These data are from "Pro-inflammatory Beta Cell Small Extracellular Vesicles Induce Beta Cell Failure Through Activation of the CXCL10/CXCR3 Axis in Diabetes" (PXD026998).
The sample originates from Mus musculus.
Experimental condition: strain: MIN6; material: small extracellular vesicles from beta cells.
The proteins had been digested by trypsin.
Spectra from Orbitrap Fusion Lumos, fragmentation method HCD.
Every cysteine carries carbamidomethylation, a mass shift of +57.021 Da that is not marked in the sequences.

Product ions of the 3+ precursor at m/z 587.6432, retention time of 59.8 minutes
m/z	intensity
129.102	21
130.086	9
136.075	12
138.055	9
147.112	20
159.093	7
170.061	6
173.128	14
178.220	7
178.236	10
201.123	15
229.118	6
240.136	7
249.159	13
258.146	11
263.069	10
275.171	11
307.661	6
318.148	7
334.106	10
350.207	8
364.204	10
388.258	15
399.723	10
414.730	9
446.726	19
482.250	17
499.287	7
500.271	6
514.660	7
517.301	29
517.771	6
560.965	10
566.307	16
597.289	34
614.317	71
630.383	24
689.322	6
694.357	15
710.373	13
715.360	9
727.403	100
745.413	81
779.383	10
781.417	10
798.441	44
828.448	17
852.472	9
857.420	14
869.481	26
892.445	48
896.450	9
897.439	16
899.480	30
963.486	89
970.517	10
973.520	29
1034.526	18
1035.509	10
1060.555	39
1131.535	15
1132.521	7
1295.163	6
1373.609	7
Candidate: KELENLAAM[Oxidation]DLELQK
Conf.: confident
Mods: oxidation on M9 | Molecular formula: C75H129N19O27S | Intensity explained: 72% | Backbone bonds with an ion: 12 of 14 | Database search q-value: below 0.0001 | Protein match: Secretogranin-1 (Chgb, P16014) | Protein positions: 654-668 | Taxon: Mus musculus | Precursor neutral mass: 1759.908 Da | Stretches of unproven order: K1-E2, L3-E4
What each peak is: y1-H2O = 129.102, y1-NH3 = 130.086, y1 = 147.112, int DL-CO = 201.123, int DL = 229.118, b2-H2O = 240.136, b2 = 258.146, int M[Oxidation]D = 263.069, y2 = 275.171, b5++ = 307.661, int AM[Oxidation]D = 334.106, b6++ = 364.204, y3 = 388.258, b7++ = 399.723, y7-CH4SO++ = 414.730, y7++ = 446.726, y8++ = 482.250, y4-H2O = 499.287, b4 = 500.271, y4 = 517.301, y9++ = 517.771, p-CH4SO+++ = 566.307, b5-NH3 = 597.289, b5 = 614.317, y5 = 630.383, b6-NH3 = 710.373, b6 = 727.403, y6 = 745.413, b7-NH3 = 781.417, b7 = 798.441, y7-CH4SO = 828.448, b8 = 869.481, y7 = 892.445, y8 = 963.486, y9 = 1034.526, b10 = 1131.535